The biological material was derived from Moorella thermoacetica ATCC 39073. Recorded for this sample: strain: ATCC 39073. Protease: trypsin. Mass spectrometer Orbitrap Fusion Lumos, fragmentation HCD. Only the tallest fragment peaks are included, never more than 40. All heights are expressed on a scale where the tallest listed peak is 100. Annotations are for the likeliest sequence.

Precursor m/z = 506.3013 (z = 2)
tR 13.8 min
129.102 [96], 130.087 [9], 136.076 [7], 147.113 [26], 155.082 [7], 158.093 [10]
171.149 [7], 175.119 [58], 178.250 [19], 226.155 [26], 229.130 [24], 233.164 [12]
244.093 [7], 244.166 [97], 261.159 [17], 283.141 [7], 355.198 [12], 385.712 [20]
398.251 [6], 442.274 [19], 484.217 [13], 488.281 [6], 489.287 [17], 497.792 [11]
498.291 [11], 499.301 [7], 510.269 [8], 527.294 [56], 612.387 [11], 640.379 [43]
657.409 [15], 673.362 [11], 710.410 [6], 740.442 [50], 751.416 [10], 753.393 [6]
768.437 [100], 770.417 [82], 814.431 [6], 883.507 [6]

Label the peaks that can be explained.
  129.102 y1-18
  130.087 y1-17
  147.113 y1
  226.155 y2-18
  244.166 y2
  355.198 y3-17
  398.251 b3
  497.792 prec-17(2+)
  498.291 prec-17(2+) isotope
  499.301 a4
  510.269 b4-17
  527.294 b4
  612.387 a5
  640.379 b5
  740.442 a6
  751.416 b6-17
  768.437 b6

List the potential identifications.
RLQELQPK (prob. 0.99)

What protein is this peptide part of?
Protein translocase subunit yidC (Moth_2521, Q2RFI6), residues 55 to 62.

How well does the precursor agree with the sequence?
The m/z should be 506.3009 in theory, so the error is +0.8 ppm.